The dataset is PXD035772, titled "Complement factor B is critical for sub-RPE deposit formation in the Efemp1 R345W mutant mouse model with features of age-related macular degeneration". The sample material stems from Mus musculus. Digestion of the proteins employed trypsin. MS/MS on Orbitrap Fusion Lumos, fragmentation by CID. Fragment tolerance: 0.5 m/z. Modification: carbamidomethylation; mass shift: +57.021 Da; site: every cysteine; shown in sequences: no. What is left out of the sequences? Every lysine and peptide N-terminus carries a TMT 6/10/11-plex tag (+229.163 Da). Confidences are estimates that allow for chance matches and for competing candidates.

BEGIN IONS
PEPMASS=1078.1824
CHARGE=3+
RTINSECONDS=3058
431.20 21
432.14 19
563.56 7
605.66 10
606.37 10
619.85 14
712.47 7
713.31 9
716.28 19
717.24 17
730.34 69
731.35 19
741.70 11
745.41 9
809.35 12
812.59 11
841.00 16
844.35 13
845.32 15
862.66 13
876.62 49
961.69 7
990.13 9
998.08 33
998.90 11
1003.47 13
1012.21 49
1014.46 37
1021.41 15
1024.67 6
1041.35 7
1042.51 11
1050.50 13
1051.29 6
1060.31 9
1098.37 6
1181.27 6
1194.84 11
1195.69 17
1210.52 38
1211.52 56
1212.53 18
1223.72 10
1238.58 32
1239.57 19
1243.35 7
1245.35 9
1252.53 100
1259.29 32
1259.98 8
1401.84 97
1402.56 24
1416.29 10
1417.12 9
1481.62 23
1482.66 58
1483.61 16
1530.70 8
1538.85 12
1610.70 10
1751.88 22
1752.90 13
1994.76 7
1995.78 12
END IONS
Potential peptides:
1. GDRGDP(+15.99)GPAGLP(+15.99)GSQGAP(+15.99)GTP(+15.99)GPVGAP(+15.99)GDAGQR - 0.35
Precursor neutral mass: 3231.525 Da
Annotation: y28++ 1252.53, b29++ 1401.84, b5 730.34, b17++ 876.62, b20++ 1012.21, y13 1210.52, y22++ 998.08, b11 1238.58, b26++ 1259.29, y16 1481.62, b17 1751.88, y4 431.20, b5 M+1 731.35, y7 716.28, b11 M+1 1239.57, y27++ 1195.69, b16++ 841.00, b11++ 619.85, y9 844.35, b9-H2O 1050.50, b17 M+1 1752.90, b20-NH3++ or b20-H2O++ 1003.47, b15++ 812.59, y16++ 741.70, b25++ 1223.72, y13++ 605.66, y31++ 1416.29, b5-NH3 713.31, b5-H2O 712.47, y22 1994.76, b10++ 563.56, b19++ 961.69